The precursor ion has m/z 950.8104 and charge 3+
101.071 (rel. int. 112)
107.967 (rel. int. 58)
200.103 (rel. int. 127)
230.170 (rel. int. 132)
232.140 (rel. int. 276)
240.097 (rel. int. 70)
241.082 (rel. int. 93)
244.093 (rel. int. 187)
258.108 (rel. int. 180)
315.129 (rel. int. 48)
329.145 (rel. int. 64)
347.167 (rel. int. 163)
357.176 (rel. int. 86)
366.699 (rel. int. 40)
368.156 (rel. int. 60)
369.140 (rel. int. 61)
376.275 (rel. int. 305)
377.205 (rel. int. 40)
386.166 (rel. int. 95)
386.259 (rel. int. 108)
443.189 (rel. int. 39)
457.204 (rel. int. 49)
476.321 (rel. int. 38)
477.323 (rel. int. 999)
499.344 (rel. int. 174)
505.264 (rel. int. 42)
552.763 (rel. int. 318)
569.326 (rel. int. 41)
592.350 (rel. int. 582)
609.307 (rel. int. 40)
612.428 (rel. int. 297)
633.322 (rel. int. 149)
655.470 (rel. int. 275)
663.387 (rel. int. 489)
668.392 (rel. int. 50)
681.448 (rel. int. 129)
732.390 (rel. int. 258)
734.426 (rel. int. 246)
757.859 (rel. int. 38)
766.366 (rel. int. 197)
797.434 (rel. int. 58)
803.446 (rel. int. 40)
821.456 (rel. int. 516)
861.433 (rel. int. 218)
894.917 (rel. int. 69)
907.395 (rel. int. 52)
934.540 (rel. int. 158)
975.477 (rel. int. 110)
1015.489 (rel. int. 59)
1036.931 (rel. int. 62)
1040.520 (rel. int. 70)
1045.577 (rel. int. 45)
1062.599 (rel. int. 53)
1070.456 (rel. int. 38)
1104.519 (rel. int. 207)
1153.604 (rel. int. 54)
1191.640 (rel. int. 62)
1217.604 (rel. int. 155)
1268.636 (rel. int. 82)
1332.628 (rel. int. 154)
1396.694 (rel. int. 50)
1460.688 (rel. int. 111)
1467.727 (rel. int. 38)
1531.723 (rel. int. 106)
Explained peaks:
* 376.275 = y1
* 477.323 = y2
* 592.350 = y3
* 663.387 = y4
* 734.426 = y5
* 821.456 = y6
* 934.540 = y7
* 1062.599 = y8
* 1191.640 = y9
* 377.205 = b1
* 505.264 = b2
* 633.322 = b3
* 732.390 = b4
* 861.433 = b5
* 975.477 = b6
* 1104.519 = b7
* 1217.604 = b8
* 1332.628 = b9
* 1460.688 = b10
* 1531.723 = b11
* 803.446 = y6-H2O
* 1045.577 = y8-NH3
* 569.326 = b3-CH4SO
* 668.392 = b4-CH4SO
* 797.434 = b5-CH4SO
* 1040.520 = b7-CH4SO
* 1153.604 = b8-CH4SO
* 1268.636 = b9-CH4SO
* 1396.694 = b10-CH4SO
* 1467.727 = b11-CH4SO
* 200.103 = internal-QA
* 240.097 = internal-QE-H2O
* 244.093 = internal-EN
* 258.108 = internal-QE
* 315.129 = internal-DQA
* 329.145 = internal-AQE
* 357.176 = internal-QVE
* 368.156 = internal-QEQ-H2O
* 386.166 = internal-QEQ
* 443.189 = internal-DQAQ
* 457.204 = internal-QAQE
* 101.071 = immonium Q
* 230.170 = whole tag
Proposed sequence: (tmt)-M(ox)QQVENELDQAQEQLSAAN(deam)TK(tmt) (confidence 99%)
PTMs: a TMT 6/10/11-plex tag on the N-terminus, oxidation on M1, deamidation on N19 and a TMT 6/10/11-plex tag on K21
Molecular formula: C112[13C]8H198N30[15N]2O45S
Precursor error: -0.9 ppm
Matched intensity: 72%
Protein match: Tropomyosin (A4URH3)

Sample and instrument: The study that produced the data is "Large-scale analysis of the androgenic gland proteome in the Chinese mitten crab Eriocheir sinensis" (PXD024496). Biological source: Eriocheir sinensis. Experimental condition: material: androgenic gland. Cleavage enzyme: trypsin. Spectra from Q Exactive HF, fragmentation method HCD.